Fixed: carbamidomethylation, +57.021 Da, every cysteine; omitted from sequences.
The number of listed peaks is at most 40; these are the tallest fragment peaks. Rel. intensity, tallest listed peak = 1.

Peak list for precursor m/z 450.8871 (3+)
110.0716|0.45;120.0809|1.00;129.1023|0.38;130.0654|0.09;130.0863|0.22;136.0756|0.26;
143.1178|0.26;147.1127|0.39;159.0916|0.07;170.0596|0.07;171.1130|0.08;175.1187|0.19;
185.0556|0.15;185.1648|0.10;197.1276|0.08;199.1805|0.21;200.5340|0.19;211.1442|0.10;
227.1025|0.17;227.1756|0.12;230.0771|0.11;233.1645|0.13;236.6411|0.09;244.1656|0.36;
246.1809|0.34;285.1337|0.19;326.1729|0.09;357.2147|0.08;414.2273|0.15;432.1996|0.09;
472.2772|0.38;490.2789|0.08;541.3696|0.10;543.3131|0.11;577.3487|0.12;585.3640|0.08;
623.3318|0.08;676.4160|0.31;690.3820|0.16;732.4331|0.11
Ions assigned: 147.1127 y1 | 246.1809 y2 | 472.2772 y4 | 236.6411 y4^2 | 543.3131 y5 | 690.3820 y6 | 414.2273 y7^2 | 230.0771 b2 | 129.1023 y1-H2O | 130.0863 y1-NH3 | 357.2147 y3-H2O | 227.1025 PE internal | 285.1337 FH internal | 326.1729 PEV internal | 432.1996 FFH internal | 110.0716 immonium H | 120.0809 immonium F
Top candidate: DNFFHFAPEVK (99%)
Mods: none
Monoisotopic mass: 1349.6404 Da
Precursor mass error: -0.7 ppm
Matched intensity: 57%
Cleavages seen: 7 of 10
Protein match: 26S proteasome non-ATPase regulatory subunit 8 (GEV33_004925, A0A8J6HNF9)
Protein's organism: Tenebrio molitor
Precursor neutral mass: 1349.639 Da

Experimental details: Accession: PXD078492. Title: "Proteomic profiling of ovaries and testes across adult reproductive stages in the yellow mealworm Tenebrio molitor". The sample was obtained from Tenebrio molitor. The study profiles the proteomes of adult yellow mealworm gonads to follow reproductive ageing. Ovaries and testes were taken from one eclosion cohort at 1, 20 and 50 days after eclosion: newly emerged adults, peak oviposition and post-peak. Digestion protease: trypsin. Spectra were acquired by HCD fragmentation; the instrument was Q Exactive HF.